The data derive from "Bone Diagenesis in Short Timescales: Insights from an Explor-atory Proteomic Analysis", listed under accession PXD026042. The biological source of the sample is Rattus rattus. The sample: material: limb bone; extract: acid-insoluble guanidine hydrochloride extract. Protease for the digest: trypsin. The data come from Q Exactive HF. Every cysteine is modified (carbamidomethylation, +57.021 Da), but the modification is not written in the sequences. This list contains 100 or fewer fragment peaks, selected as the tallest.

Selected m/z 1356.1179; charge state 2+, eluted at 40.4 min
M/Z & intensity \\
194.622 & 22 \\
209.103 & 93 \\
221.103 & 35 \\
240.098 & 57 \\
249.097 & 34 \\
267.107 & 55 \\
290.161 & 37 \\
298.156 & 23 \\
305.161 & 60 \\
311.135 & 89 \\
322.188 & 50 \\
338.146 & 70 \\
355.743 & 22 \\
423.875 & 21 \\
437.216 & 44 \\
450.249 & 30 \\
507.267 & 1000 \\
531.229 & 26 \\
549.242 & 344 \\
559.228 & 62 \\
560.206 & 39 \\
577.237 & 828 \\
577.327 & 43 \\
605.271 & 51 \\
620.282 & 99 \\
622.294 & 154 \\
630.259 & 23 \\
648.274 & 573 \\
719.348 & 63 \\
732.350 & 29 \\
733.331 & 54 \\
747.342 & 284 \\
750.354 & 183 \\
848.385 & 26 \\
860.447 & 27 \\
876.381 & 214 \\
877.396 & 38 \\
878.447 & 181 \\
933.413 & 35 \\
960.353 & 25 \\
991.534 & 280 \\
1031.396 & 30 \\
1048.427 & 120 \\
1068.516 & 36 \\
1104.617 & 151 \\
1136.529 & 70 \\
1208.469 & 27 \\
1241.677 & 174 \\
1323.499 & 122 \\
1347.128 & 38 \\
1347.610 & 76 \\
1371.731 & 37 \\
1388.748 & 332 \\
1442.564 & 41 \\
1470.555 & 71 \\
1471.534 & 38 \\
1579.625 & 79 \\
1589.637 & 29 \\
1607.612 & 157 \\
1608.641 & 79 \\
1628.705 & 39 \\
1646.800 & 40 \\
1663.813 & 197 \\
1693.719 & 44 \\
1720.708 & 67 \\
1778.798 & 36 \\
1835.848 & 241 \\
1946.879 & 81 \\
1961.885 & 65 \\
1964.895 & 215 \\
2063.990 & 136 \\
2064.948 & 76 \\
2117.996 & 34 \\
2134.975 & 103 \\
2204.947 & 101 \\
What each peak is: y2 322.188; y3 450.249; y4 507.267; y5 622.294; y6 750.354; y7 878.447; y8 991.534; y9 1104.617; y10 1241.677; y11 1388.748; y13 1663.813; y15 1835.848; y16 1964.895; y17 2063.990; y18 2134.975; y19^2 1136.529; b2 240.098; b3 311.135; b5 577.237; b6 648.274; b7 747.342; b8 876.381; b9 933.413; b10 1048.427; b11 1208.469; b12 1323.499; b13 1470.555; b14 1607.612; b15 1720.708; b17 1961.885; b19 2204.947; y2-17 305.161; y5-17 605.271; y6-18 732.350; y6-17 733.331; y7-18 860.447; y11-17 1371.731; y16-18 1946.879; y18-17 2117.996; b5-18 559.228; b5-17 560.206; b6-18 630.259; b10-17 1031.396; a5 549.242; a6 620.282; a7 719.348; a8 848.385; a13 1442.564; a14 1579.625; precursor-18^2 1347.128; precursor-17^2 1347.610; int HA 209.103; int EH-18 249.097; int EH 267.107; int AEH 338.146; int EHAV 437.216
Peptide: (-17.03)-QQAEHAVEGDCDFHILKQDGQFR - near certain
Modifications: cyclisation to pyroglutamate on the N-terminus
Elemental formula: C116H171N35O39S
Calculated monoisotopic mass: 2710.2194 Da
Matched intensity: 92%
Cleavages seen: 20 of 22
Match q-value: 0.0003
Precursor neutral mass: 2710.221 Da